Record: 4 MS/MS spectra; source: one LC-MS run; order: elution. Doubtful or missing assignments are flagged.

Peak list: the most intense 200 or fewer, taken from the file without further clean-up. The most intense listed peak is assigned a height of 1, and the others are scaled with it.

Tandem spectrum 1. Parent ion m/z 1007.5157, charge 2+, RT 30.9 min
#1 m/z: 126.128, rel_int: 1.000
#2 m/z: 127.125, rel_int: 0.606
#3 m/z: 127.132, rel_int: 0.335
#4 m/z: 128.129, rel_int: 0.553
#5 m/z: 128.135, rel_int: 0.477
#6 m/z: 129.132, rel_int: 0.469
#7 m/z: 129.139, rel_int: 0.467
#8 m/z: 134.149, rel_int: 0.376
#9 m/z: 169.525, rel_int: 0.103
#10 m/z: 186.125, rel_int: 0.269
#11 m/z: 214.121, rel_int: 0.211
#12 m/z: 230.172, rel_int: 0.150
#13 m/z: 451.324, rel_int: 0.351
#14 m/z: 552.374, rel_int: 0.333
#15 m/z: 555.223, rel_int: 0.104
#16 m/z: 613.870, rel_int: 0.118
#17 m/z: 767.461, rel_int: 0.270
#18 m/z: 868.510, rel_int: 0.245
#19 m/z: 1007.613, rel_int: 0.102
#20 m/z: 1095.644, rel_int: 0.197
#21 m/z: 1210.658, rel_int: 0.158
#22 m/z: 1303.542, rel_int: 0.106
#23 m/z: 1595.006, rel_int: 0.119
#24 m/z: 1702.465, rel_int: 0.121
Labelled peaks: no ion series assigned
Peptide matches: unassigned

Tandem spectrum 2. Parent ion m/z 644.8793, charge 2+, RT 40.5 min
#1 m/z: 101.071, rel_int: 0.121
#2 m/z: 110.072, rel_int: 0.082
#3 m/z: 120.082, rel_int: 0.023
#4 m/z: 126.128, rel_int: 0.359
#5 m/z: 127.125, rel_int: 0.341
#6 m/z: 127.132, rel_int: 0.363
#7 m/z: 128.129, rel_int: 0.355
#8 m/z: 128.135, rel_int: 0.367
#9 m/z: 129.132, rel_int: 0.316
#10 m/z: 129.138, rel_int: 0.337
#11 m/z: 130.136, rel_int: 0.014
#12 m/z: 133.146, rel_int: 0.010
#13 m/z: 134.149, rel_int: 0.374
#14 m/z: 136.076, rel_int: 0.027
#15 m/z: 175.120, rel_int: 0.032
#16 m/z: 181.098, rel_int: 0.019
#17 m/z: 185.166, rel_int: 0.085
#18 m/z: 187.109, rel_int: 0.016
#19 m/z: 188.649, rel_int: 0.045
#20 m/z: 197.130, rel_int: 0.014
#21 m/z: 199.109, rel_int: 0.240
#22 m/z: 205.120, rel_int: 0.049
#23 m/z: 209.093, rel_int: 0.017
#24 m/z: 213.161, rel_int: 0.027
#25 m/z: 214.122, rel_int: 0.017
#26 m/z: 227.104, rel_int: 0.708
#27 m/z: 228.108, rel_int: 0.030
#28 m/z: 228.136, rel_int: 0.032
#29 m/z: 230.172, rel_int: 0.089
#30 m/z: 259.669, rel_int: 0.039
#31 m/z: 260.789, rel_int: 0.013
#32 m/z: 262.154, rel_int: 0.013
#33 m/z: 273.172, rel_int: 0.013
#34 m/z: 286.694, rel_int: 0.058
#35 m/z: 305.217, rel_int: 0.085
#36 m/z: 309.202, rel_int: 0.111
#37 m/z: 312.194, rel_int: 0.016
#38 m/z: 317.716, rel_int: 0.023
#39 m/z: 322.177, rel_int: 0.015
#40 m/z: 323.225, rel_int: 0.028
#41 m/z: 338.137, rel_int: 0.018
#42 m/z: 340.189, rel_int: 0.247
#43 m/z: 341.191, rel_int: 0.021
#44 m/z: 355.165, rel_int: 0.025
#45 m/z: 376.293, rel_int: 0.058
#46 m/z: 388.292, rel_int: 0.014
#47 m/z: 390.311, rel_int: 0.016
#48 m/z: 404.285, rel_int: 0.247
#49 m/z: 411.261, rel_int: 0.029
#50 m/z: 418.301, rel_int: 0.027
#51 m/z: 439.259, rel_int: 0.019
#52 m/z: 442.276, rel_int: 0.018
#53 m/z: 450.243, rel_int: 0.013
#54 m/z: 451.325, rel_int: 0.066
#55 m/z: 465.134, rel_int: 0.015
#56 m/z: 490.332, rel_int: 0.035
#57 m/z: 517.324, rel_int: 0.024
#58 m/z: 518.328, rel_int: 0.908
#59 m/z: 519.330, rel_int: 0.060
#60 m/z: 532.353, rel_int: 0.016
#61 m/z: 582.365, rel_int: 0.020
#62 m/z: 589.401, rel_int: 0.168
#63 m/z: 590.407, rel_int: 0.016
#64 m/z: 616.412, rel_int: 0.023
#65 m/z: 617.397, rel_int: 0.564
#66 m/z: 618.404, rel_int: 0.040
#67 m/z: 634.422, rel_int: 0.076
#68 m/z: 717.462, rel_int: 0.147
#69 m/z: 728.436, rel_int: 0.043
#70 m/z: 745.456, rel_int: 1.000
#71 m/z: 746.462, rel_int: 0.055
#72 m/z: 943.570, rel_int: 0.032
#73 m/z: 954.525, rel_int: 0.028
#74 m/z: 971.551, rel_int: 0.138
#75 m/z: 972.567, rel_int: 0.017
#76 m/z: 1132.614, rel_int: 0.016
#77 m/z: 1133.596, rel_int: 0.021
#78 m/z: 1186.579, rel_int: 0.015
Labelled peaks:
205.120 → y2 +VS
404.285 → b1 +(tmtpro)-V
518.328 → b2 +N
617.397 → b3 +V
745.456 → b4 +Q
971.551 → b6 +PE
187.109 → y2-H2O
728.436 → b4-NH3
954.525 → b6-NH3
376.293 → a1
490.332 → a2
589.401 → a3
717.462 → a4
185.166 → int(LV-CO)
199.109 → int(PE-CO)
209.093 → int(PE-H2O)
213.161 → int(LV)
227.104 → int(PE)
228.136 → int(VQ)
322.177 → int(PEL-H2O)
340.189 → int(PEL)
355.165 → int(QPE)
439.259 → int(PELV)
101.071 → immonium Q
305.217 → intact tag
126.128 → reporter ion
127.125 → reporter ion
127.132 → reporter ion
128.129 → reporter ion
128.135 → reporter ion
129.132 → reporter ion
129.138 → reporter ion
130.136 → reporter ion
133.146 → reporter ion
134.149 → reporter ion
228.108 → int(PE) M+1
341.191 → int(PEL) M+1
519.330 → b2 M+1
590.407 → a3 M+1
618.404 → b3 M+1
746.462 → b4 M+1
Peptide matches:
* (tmtpro)-VNVQPELVS - 0.75

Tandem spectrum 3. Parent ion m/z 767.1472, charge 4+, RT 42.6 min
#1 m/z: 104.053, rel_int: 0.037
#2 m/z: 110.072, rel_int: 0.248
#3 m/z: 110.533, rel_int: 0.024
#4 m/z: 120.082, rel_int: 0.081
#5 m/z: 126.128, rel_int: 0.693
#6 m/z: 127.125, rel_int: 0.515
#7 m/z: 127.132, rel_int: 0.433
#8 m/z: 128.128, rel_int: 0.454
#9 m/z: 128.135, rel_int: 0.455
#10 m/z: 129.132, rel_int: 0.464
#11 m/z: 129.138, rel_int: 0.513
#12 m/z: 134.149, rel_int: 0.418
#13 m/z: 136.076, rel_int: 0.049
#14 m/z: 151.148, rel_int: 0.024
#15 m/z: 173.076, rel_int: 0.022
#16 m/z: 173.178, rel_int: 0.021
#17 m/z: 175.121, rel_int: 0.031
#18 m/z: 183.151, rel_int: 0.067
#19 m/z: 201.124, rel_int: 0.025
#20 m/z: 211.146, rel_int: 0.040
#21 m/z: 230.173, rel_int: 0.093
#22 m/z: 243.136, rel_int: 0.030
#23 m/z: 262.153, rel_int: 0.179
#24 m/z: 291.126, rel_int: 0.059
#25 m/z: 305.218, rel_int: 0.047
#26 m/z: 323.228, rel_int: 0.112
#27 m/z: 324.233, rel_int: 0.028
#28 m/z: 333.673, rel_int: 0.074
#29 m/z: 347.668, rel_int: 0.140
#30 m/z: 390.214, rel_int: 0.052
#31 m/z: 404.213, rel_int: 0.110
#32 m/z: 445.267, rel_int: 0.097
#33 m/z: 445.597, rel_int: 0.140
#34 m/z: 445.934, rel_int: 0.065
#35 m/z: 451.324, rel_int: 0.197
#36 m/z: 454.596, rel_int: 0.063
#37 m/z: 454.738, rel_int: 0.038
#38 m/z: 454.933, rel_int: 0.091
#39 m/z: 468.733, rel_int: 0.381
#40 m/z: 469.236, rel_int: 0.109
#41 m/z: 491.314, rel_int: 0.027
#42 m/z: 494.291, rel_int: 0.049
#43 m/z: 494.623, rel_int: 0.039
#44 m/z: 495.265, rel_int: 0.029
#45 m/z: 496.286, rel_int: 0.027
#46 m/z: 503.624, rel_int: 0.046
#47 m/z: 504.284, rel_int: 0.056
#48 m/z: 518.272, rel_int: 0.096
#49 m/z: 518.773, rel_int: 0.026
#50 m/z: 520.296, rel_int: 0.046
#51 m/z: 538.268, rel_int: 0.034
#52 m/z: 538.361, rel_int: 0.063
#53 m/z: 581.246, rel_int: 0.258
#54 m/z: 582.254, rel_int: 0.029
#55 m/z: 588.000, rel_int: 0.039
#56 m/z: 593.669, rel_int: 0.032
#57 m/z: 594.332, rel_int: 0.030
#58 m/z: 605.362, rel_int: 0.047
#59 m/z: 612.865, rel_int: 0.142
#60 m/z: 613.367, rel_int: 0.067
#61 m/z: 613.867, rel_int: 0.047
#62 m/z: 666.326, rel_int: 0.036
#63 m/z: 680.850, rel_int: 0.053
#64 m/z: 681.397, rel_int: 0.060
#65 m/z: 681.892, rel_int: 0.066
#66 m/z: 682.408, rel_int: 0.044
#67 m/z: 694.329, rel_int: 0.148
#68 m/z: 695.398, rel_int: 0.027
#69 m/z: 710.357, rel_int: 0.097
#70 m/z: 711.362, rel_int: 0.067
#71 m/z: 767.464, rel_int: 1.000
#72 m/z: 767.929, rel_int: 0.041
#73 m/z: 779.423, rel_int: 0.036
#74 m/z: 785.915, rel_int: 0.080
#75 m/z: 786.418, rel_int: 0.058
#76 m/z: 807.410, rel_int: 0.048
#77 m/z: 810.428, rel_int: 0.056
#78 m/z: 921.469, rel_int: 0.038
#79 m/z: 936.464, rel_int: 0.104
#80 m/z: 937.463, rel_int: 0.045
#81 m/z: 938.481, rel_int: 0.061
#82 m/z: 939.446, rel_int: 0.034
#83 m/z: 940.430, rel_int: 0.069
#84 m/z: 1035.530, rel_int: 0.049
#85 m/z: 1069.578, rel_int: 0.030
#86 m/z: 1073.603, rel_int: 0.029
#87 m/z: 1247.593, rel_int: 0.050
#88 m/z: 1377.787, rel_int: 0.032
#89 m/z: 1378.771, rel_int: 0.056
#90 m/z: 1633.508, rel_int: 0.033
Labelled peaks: no ion series assigned
Peptide matches: none found

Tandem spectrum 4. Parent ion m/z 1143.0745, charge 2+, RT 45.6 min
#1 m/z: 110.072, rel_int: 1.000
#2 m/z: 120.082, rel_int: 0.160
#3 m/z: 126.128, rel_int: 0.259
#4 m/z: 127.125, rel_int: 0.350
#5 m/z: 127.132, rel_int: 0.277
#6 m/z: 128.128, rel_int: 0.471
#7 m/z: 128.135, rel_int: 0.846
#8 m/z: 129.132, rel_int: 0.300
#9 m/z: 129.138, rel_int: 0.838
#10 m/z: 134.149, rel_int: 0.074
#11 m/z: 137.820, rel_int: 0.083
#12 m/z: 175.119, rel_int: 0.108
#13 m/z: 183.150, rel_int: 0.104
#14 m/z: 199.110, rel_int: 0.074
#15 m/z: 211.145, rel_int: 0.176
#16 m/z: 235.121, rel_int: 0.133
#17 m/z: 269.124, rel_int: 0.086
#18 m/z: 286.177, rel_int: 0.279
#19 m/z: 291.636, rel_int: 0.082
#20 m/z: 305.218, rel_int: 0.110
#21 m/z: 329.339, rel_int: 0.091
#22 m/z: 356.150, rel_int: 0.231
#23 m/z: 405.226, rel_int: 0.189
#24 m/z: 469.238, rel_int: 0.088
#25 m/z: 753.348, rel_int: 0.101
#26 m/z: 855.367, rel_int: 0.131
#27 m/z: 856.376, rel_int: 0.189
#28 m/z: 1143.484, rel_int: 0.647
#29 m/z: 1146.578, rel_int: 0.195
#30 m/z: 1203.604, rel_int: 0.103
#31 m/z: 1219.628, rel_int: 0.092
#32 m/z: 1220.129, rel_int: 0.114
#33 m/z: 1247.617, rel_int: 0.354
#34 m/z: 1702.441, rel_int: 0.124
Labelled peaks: no ion series assigned
Peptide matches: unidentified

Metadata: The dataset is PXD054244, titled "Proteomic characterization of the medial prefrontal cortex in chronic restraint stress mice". The origin of the sample is Mus musculus. The sample: material: medial prefrontal cortex. Protease used: trypsin. Tandem mass spectra were obtained on Orbitrap Fusion Lumos.